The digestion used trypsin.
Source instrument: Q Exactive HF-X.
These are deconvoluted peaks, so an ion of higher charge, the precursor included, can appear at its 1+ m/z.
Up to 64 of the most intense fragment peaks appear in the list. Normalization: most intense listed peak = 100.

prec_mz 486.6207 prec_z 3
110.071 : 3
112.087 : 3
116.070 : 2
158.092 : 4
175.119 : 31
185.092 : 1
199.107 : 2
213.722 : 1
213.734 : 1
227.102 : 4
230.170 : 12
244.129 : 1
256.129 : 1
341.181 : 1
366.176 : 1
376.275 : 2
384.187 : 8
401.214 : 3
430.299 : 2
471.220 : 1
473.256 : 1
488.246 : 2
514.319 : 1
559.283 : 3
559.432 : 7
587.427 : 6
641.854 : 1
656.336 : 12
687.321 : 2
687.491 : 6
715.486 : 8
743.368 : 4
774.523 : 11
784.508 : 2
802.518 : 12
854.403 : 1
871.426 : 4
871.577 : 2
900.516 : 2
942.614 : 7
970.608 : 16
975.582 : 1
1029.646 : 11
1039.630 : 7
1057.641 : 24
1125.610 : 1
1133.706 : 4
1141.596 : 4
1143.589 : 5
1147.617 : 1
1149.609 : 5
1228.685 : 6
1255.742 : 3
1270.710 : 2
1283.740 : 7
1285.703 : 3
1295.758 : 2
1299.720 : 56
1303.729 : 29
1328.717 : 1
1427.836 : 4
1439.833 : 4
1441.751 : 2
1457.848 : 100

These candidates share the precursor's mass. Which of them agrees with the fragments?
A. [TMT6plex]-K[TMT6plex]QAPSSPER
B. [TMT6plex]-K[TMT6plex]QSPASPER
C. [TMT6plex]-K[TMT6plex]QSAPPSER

Final answer: B, [TMT6plex]-K[TMT6plex]QSPASPER.

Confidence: 99%
Identified fragments: 112.09 -> imm. R-NH3 | 158.09 -> y1-NH3 | 175.12 -> y1 | 230.17 -> cleaved tag | 256.13 -> internal SPA | 384.19 -> y3-NH3 | 401.21 -> y3 | 471.22 -> y4-NH3 | 488.25 -> y4 | 559.28 -> y5 | 559.43 -> a1 | 587.43 -> b1 | 656.34 -> y6 | 687.49 -> a2 | 715.49 -> b2 | 743.37 -> y7 | 774.52 -> a3 | 784.51 -> b3-H2O | 802.52 -> b3 | 854.40 -> y8-NH3 | 871.43 -> y8 | 942.61 -> a5 | 970.61 -> b5 | 1029.65 -> a6 | 1039.63 -> b6-H2O | 1057.64 -> b6 | 1255.74 -> a8 | 1283.74 -> b8 | 1457.85 -> precursor